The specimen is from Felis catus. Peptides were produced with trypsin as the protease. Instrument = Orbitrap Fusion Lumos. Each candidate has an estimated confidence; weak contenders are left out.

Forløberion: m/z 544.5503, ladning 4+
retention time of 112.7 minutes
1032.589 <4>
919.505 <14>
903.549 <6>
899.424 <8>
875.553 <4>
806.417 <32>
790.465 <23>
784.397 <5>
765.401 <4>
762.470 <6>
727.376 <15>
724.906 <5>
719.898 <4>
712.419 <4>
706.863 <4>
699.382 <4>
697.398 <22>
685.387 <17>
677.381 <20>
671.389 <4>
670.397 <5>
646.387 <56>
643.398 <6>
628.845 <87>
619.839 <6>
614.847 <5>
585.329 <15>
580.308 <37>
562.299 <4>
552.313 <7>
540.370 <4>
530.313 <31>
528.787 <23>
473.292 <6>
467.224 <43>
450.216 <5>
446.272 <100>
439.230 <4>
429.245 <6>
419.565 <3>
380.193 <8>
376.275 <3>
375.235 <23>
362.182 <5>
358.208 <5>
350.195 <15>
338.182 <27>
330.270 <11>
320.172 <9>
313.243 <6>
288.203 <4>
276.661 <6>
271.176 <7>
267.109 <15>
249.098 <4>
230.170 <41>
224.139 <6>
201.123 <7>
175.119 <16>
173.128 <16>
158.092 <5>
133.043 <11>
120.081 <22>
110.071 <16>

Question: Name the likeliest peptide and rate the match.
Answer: SLHELFGDK[+229.1629]LC[+57.0215]TVASLR
Probability: 99%

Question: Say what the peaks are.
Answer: 175.119 (y1+) | 288.203 (y2+) | 375.235 (y3+) | 446.272 (y4+) | 646.387 (y6+) | 806.417 (y7+) | 919.505 (y8+) | 724.906 (y11++) | 201.123 (b2+) | 338.182 (b3+) | 467.224 (b4+) | 580.308 (b5+) | 727.376 (b6+) | 784.397 (b7+) | 899.424 (b8+) | 450.216 (b8++) | 628.845 (b9++) | 419.565 (b9+++) | 685.387 (b10++) | 765.401 (b11++) | 158.092 (y1-NH3+) | 271.176 (y2-NH3+) | 358.208 (y3-NH3+) | 429.245 (y4-NH3+) | 320.172 (b3-H2O+) | 562.299 (b5-H2O+) | 619.839 (b9-H2O++) | 173.128 (a2+) | 439.230 (a4+) | 552.313 (a5+) | 699.382 (a6+) | 249.098 (internal HE-H2O) | 267.109 (internal HE) | 362.182 (internal LHE-H2O) | 380.193 (internal LHE) | 473.292 (internal DK[+229.1629]) | 530.313 (internal GDK[+229.1629]) | 643.398 (internal GDK[+229.1629]L) | 677.381 (internal FGDK[+229.1629]) | 110.071 (immonium H) | 120.081 (immonium F) | 133.043 (immonium C(cam)) | 230.170 (whole tag)

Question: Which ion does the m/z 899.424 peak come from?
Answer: The m/z 899.424 peak is b8+, meaning the first 8 residues (SLHELFGD), charge 1+.